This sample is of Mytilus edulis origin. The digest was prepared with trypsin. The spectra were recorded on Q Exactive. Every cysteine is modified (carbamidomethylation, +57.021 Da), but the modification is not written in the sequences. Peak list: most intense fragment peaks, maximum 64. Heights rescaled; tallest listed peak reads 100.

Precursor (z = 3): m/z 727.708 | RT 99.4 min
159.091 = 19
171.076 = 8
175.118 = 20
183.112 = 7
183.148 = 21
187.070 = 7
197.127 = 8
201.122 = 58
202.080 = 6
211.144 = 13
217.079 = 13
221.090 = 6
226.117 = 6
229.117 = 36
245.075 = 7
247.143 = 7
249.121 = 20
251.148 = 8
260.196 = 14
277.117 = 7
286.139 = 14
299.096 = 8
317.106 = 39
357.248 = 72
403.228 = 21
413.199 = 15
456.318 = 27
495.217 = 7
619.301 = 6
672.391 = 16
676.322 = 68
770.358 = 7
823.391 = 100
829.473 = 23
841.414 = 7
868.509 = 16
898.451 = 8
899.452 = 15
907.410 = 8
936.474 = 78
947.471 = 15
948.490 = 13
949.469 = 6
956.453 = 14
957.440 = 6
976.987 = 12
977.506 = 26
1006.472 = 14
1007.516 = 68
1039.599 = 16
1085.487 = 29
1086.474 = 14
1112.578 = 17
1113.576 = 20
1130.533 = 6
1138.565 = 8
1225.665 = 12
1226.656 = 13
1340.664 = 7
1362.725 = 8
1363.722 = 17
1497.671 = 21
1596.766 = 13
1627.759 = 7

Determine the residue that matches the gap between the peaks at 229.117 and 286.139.
The separation is 57.022, consistent with glycine (G) at residue mass 57.021.

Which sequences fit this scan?
VEGYEQLHLDEPVTDVPLK
ID confidence: confident

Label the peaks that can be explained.
a2 (201.122), b2 (229.117), y2 (260.196), b3 (286.139), y3 (357.248), int. PVTD (413.199), y4 (456.318), int. HLDE (495.217), y6 (672.391), y8 (868.509), y16++ (948.490), b8 (956.453), y17++ (976.987), y10 (1112.578), y10 13C (1113.576), y11 (1225.665), y12 (1362.725)

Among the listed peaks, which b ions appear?
b2, b3 and b8.

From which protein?
Uncharacterized protein (MEDL_405, A0A8S3PM81), residues 905 to 923; it is shared, with other genes numbering 3.

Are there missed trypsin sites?
None were missed.